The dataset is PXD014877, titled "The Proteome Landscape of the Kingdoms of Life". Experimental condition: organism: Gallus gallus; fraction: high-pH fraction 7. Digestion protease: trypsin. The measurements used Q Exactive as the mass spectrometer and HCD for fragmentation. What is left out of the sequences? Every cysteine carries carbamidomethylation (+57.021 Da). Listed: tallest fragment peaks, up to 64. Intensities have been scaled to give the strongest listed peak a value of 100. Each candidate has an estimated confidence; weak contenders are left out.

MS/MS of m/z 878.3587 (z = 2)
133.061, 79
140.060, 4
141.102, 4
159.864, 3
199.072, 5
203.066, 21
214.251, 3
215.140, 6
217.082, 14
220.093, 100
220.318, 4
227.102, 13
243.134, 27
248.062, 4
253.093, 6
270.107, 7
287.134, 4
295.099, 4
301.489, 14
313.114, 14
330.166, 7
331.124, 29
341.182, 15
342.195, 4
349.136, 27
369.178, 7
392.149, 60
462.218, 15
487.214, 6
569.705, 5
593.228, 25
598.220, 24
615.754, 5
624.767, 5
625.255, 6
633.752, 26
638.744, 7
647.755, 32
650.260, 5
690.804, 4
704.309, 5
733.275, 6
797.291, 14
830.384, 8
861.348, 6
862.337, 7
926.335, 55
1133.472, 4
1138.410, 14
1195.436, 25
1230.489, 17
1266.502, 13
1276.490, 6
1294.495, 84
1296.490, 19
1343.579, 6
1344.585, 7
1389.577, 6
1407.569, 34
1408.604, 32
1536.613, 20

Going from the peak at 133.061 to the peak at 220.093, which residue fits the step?
The step is 87.032; serine (S) has residue mass 87.032 and matches it.

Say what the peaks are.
{"133.06": "y1 +N", "220.09": "y2 +S", "349.14": "y3 +E", "462.22": "y4 +I", "830.38": "y8", "1389.58": "y13", "253.09": "b2 +DH", "593.23": "b6", "650.26": "b7 +G", "797.29": "b8 +M(ox)", "926.34": "b9 +E", "1138.41": "b11 +PD", "569.71": "b11++", "1195.44": "b12 +G", "598.22": "b12++", "1294.50": "b13 +V", "647.76": "b13++", "1407.57": "b14 +I", "704.31": "b14++", "1536.61": "b15 +E", "203.07": "y2-NH3", "331.12": "y3-H2O", "862.34": "b9-CH4SO", "1276.49": "b13-H2O", "638.74": "b13-H2O++", "1343.58": "b14-CH4SO", "1266.50": "a13", "199.07": "int ES-H2O", "215.14": "int IE-CO", "217.08": "int ES", "227.10": "int PE", "243.13": "int IE", "270.11": "int PDG", "330.17": "int IES", "369.18": "int PDGV", "1344.59": "b14-CH4SO iso1"}

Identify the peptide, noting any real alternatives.
DHGGPEGM(ox)EPDGVIESN
Confidence: 99%
Also possible: n/a